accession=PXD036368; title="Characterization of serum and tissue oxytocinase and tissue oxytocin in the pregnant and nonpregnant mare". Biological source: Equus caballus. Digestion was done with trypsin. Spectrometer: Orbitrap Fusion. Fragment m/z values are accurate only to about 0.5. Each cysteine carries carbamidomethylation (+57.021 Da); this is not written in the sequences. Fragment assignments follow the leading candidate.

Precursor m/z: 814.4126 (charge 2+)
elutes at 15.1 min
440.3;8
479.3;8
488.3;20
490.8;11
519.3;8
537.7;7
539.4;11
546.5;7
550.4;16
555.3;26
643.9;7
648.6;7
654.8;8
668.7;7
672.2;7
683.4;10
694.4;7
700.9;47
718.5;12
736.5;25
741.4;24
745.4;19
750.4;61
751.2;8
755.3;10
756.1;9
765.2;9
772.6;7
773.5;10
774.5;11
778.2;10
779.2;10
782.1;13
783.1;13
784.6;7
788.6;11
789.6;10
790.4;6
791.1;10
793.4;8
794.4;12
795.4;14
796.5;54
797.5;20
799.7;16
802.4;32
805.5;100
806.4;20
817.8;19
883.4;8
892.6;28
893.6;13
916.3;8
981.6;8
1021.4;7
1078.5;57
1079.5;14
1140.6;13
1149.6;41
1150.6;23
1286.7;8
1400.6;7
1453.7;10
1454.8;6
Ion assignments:
  488.3 y4
  745.4 y7
  892.6 y8
  1078.5 y10
  1149.6 y11
  1286.7 y12
  643.9 y12²⁺
  1400.6 y14
  700.9 y14²⁺
  750.4 y15²⁺
  479.3 b5
  550.4 b6
  736.5 b8
  883.4 b9
  1140.6 b12
  1453.7 b15
  741.4 y15-H2O²⁺
  805.5 p-H2O²⁺
  893.6 y8 13C
  1079.5 y10 13C
  1150.6 y11 13C
  1454.8 b15 13C
Best hit: KVGGHAGEFGAEALER
Conf.: 99%
PTMs: none
Chemical formula: C70H110N22O23
Theoretical neutral mass: 1626.8114 Da
Mass error: -0.5 ppm
Termini: one end was not made by the enzyme
Order not fixed by the main ion series: G7-E8, G10-E12, A13-E15